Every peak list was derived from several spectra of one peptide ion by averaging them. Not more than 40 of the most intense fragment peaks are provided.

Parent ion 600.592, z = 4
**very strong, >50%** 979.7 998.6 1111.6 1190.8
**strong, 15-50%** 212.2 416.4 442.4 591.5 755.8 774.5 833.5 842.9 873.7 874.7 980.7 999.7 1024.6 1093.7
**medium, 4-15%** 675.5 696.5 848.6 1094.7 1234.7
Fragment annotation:
mz,ion
979.7,y9
873.7,y16-H2O++
980.7,y9 isotope
416.4,y4
848.6,y8-H2O
Peptide call: VSSQFSHPNLLPLLEHAIVAVK (weak)

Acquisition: Sample: Zea mays. Spectra were acquired by HCD fragmentation. Low-resolution MS/MS; allow 0.5 m/z on fragment masses.